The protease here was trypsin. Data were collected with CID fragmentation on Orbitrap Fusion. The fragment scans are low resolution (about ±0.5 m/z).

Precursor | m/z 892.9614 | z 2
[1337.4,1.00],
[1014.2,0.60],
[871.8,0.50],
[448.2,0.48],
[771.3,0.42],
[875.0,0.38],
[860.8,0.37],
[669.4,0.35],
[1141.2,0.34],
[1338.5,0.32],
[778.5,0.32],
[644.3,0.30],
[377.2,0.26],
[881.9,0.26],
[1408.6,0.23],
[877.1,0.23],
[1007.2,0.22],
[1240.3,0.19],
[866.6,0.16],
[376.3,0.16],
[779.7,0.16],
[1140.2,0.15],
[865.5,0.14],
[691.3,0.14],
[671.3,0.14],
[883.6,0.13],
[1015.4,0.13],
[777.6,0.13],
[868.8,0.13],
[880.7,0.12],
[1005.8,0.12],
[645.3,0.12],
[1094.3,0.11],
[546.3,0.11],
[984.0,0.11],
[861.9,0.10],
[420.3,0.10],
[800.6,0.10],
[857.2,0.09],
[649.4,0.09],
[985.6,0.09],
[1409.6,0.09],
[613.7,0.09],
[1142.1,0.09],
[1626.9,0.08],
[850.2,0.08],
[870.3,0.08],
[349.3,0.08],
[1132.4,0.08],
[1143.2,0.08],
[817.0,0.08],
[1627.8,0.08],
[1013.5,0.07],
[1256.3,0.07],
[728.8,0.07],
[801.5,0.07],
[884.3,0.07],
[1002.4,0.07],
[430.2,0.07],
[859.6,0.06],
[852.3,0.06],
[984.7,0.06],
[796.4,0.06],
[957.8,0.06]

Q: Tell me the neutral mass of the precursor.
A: 1783.908 Da, which is the difference m/z − 1.00728 multiplied by 2.

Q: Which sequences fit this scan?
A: (tmt)-FAPPEPPESWSGVR
ID confidence: 0.99

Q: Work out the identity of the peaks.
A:
349.3 → a_1
377.2 → b_1
420.3 → a_2
430.2 → b_2-H2O
448.2 → b_2
669.4 → y_12^2
691.3 → y_6
771.3 → b_5
850.2 → b_6-H2O
883.6 → parent-H2O^2
1014.2 → y_9
1015.4 → y_9 M+1
1094.3 → b_8
1240.3 → y_11
1337.4 → y_12
1338.5 → y_12 M+1
1408.6 → y_13
1409.6 → y_13 M+1

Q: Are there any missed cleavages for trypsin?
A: None present.